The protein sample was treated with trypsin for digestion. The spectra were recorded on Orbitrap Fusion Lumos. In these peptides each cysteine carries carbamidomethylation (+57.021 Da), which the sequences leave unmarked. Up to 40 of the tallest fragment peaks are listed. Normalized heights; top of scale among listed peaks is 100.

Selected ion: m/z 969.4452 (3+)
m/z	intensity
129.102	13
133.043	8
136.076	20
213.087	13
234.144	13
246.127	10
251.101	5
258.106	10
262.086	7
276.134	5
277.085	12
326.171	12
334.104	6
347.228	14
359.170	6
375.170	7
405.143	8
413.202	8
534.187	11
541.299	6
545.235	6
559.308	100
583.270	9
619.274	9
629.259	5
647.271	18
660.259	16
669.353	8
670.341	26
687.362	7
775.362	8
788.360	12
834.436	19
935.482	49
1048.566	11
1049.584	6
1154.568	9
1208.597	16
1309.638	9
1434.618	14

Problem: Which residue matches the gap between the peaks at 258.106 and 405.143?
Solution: With a residue mass of 147.035, methionine (M) with oxidation matches the gap of 147.037.

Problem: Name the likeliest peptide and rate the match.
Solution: AGEM(+15.99)ELKPFNGEDYTCITFQPDLSK
Probability: 0.99
Next best: none in contention

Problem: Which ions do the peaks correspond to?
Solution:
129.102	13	y1-H2O
133.043	8	imm. C(cam)
136.076	20	imm. Y
213.087	13	internal PD
234.144	13	y2
246.127	10	unknown
251.101	5	unknown
258.106	10	b3
262.086	7	internal TC
276.134	5	internal FQ
277.085	12	internal EM(+15.99)
326.171	12	internal PDL
334.104	6	internal GEM(+15.99)
347.228	14	y3
359.170	6	internal PFN
375.170	7	internal TCI
405.143	8	b4
413.202	8	internal PDLS
534.187	11	b5
541.299	6	y5-H2O
545.235	6	internal PFNGE
559.308	100	y5
583.270	9	b6-CH4SO
619.274	9	a6
629.259	5	b6-H2O
647.271	18	b6
660.259	16	internal PFNGED
669.353	8	y6-H2O
670.341	26	y6-NH3
687.362	7	y6
775.362	8	b7
788.360	12	unknown
834.436	19	y7
935.482	49	y8
1048.566	11	y9
1049.584	6	unknown
1154.568	9	unknown
1208.597	16	y10
1309.638	9	y11
1434.618	14	b13

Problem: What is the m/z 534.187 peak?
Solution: m/z 534.187 is identified as b5, representing the first 5 residues (AGEME), charge 1+.

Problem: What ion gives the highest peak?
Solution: The peak at m/z 559.308 comes from y5, that is, the last 5 residues (PDLSK), charge 1+.